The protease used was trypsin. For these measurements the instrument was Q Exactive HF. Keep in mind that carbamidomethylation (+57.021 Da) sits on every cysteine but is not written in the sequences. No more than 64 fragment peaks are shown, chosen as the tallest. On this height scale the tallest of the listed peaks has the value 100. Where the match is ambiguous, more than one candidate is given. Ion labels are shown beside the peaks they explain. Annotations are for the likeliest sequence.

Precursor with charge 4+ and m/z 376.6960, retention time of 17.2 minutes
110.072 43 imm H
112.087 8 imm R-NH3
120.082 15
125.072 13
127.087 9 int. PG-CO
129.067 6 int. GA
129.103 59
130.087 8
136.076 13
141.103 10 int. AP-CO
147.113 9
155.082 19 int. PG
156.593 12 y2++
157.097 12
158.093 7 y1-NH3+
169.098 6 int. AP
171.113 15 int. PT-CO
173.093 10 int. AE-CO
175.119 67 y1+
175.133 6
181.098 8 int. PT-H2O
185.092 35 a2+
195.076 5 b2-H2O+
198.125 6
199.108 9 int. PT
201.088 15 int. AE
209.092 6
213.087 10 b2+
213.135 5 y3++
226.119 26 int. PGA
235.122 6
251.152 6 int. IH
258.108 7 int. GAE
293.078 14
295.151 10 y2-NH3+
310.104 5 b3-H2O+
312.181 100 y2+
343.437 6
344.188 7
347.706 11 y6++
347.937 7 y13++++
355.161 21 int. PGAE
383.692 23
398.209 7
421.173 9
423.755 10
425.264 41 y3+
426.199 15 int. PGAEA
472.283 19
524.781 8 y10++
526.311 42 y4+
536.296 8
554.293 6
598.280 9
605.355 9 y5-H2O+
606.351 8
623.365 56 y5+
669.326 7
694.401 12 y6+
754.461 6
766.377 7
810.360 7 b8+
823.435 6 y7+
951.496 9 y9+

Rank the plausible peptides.
DPDKPGAEAPTIHR (prob. 99%)